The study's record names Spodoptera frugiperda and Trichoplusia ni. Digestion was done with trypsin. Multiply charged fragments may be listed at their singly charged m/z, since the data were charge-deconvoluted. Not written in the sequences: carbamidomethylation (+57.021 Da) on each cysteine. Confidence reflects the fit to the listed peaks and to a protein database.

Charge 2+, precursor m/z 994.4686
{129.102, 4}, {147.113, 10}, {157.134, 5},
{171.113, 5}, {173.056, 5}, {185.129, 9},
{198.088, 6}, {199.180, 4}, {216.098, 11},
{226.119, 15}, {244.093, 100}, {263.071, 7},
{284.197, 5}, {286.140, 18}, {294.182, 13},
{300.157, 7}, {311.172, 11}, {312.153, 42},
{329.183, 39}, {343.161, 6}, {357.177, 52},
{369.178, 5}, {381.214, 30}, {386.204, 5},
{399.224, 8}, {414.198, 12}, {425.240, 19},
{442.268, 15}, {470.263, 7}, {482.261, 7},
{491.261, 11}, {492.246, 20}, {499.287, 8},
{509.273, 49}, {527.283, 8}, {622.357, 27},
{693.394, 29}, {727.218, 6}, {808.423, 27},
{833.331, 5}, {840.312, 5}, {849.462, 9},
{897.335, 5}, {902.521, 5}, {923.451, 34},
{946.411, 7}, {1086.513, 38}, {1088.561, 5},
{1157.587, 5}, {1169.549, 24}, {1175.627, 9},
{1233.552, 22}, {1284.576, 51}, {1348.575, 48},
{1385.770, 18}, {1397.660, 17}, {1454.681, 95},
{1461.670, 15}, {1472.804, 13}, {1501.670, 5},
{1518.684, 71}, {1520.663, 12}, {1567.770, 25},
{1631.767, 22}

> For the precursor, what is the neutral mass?
1986.923 Da [(m/z − 1.00728) × 2].

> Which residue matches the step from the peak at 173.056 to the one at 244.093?
The difference is 71.037, which corresponds to alanine (A), residue mass 71.037.

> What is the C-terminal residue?
Lysine [K].

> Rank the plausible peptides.
GDALLGLDM[Oxidation]YDDAIQSFK, probability 99%

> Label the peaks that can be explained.
129.102 = y1-18, 147.113 = y1, 157.134 = int. AL-28, 171.113 = int. LG, 173.056 = b2, 185.129 = int. AL, 216.098 = a3, 244.093 = b3, 263.071 = int. DM[Oxidation], 284.197 = int. LLG, 286.140 = int. GLD, 294.182 = y2, 300.157 = int. DAL, 329.183 = a4, 357.177 = b4, 381.214 = y3, 399.224 = int. LGLD, 442.268 = a5, 470.263 = b5, 491.261 = y4-18, 492.246 = y4-17, 499.287 = a6, 509.273 = y4, 527.283 = b6, 622.357 = y5, 693.394 = y6, 808.423 = y7, 923.451 = y8, 1086.513 = y9, 1169.549 = y10-64, 1233.552 = y10, 1284.576 = y11-64, 1348.575 = y11, 1397.660 = y12-64, 1454.681 = y13-64, 1461.670 = y12, 1518.684 = y13, 1567.770 = y14-64, 1631.767 = y14

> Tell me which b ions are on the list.
b2, b3, b4, b5 and b6.

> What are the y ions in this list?
y1, y2, y3, y4, y5, y6, y7, y8, y9, y10, y11, y12, y13 and y14.

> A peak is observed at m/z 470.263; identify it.
The peak at m/z 470.263 belongs to b5, i.e. the first 5 residues (GDALL), charge 1+.